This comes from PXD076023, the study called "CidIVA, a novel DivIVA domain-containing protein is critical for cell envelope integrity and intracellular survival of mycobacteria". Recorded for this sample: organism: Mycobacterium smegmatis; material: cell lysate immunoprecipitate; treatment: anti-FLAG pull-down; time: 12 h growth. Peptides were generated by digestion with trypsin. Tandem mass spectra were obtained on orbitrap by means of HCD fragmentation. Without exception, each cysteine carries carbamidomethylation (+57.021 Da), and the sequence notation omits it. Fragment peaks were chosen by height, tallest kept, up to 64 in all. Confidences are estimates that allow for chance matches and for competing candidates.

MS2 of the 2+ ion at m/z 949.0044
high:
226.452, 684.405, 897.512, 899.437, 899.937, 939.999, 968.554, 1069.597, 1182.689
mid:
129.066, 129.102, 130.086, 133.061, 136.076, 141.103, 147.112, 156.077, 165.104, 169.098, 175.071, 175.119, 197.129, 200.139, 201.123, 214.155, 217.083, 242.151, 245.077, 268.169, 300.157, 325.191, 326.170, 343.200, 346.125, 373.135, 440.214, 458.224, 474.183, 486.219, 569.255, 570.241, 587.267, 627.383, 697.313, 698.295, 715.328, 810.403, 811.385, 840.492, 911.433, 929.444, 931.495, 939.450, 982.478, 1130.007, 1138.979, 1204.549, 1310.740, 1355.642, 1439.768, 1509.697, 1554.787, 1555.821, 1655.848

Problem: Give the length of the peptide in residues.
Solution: Number of residues: 18.

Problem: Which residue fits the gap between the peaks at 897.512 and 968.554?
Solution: The separation is 71.042, consistent with alanine (A) at residue mass 71.037.

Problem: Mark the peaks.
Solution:
175.119 → y1
627.383 → y5
684.405 → y6
840.492 → y8
897.512 → y9
968.554 → y10
1069.597 → y11
1182.689 → y12
1310.740 → y13
1439.768 → y14
1554.787 → y15
1655.848 → y16
242.151 → b2
343.200 → b3
458.224 → b4
587.267 → b5
715.328 → b6
929.444 → b8
325.191 → b3-H2O
326.170 → b3-NH3
440.214 → b4-H2O
569.255 → b5-H2O
570.241 → b5-NH3
697.313 → b6-H2O
698.295 → b6-NH3
810.403 → b7-H2O
811.385 → b7-NH3
911.433 → b8-H2O
982.478 → b9-H2O
214.155 → a2
939.999 → parent-H2O²⁺
129.066 → int(AG)
217.083 → int(TD)
245.077 → int(DE)
346.125 → int(TDE)
373.135 → int(DEQ)
474.183 → int(TDEQ)
486.219 → int(DEQL)

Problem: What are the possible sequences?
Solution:
  QLTDEQLTAGGVGPELIR (confidence 99%)

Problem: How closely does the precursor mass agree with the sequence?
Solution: The error is -0.5 ppm relative to the theoretical m/z of 949.0049.

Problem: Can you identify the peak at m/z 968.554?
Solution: At m/z 968.554 the ion is y10, which denotes the last 10 residues (AGGVGPELIR), charge 1+.